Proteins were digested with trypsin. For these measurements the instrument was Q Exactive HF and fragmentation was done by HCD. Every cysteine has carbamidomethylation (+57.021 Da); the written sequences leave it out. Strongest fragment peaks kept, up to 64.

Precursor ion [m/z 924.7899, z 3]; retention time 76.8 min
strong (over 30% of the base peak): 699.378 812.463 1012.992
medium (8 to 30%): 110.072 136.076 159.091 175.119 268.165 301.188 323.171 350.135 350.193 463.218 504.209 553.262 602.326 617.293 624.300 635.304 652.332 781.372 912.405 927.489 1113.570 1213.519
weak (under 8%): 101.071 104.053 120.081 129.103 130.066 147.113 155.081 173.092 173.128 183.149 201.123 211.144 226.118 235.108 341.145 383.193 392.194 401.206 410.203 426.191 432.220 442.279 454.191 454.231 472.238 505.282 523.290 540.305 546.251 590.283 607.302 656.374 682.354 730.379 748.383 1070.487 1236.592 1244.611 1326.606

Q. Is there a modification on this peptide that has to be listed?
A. No modifications to list.

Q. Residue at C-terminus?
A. Arginine (R).

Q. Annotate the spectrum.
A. y1 +R (175.12), y3 +QE (432.22), y5 +GL (602.33), y6 +P (699.38), y6++ (350.19), y7 +I (812.46), y8 +D (927.49), y9 +W (1113.57), y10 +M (1244.61), y17++ (1012.99), b2 +AT (173.09), b4 +ID (401.21), b5 +A (472.24), b6 +Y (635.30), b7 +I (748.38), y6-NH3 (682.35), b2-H2O (155.08), b3-H2O (268.17), b4-H2O (383.19), b5-H2O (454.23), b6-H2O (617.29), b7-H2O (730.38), int. SL-CO (173.13), int. IP-CO (183.15), int. SL (201.12), int. IP (211.14), int. PQ (226.12), int. AY (235.11), int. PPQ (323.17), int. DAY (350.14), int. PPQS (410.20), int. IDAY (463.22), int. PPQSL (523.29), int. PPQSLE (652.33), immonium Q (101.07), immonium M (104.05), immonium Y (136.08), immonium W (159.09)

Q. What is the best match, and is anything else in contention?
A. ATIDAYIPPQSLEEMWDIPGLQER 99%

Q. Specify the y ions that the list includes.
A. y1, y3, y5, y6, y7, y8, y9, y10 and y17.